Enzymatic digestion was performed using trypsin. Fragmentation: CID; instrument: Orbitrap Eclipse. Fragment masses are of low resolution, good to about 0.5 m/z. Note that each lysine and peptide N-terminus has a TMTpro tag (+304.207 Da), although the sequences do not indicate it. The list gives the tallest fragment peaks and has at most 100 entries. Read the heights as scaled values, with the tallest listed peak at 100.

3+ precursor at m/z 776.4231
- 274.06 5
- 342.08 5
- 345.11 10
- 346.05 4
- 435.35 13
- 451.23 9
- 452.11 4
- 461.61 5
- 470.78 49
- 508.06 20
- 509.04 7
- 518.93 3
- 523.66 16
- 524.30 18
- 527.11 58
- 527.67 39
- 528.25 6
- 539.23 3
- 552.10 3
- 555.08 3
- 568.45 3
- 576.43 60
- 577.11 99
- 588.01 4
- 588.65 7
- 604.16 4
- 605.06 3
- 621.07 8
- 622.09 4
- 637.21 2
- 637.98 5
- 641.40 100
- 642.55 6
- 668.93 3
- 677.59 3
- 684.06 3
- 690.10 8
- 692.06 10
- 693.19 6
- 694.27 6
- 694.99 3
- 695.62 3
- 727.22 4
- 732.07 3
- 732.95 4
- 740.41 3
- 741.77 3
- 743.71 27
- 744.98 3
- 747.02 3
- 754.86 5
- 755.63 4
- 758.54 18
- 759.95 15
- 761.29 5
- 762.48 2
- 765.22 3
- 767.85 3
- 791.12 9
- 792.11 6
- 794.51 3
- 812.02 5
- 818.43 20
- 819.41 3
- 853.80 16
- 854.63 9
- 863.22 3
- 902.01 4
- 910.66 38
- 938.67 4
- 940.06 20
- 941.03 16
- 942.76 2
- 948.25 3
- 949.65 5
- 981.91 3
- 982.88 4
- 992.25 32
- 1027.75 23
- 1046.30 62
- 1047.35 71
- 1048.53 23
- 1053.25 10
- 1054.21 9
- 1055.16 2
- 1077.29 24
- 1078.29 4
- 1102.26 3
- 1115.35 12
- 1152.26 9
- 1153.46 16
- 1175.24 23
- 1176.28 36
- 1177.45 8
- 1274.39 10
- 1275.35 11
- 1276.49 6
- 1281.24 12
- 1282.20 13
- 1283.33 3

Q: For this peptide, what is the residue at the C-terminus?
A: Arginine (R).

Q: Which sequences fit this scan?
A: SYEQGALVEPSAVALYAVR
Certainty: firm

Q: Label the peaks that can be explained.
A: 641.40: b9++; 1046.30: y10; 527.11: a2; 910.66: b15++; 992.25: b16++; 1077.29: b18++; 1175.24: y11; 1027.75: b17++; 508.06: y4; 940.06: b6; 818.43: b13++; 758.54: y15++; 853.80: b14++; 523.66: y10++; 1281.24: b9; 345.11: y3; 1274.39: y12; 692.06: y6; 1053.25: b7; 1152.26: b8; 791.12: y7; 621.07: y5; 509.04: y4 isotope; 792.11: y7 isotope; 812.02: b4; 588.01: y11++; 622.09: y5 isotope; 684.06: b3; 555.08: b2

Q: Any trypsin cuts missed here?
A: No missed sites.

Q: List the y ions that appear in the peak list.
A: y3, y4, y5, y6, y7, y10, y11, y12 and y15.

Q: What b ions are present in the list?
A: b2, b3, b4, b6, b7, b8, b9, b13, b14, b15, b16, b17 and b18.

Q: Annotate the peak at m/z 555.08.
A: The peak at m/z 555.08 comes from b2, that is, the first 2 residues (SY), charge 1+.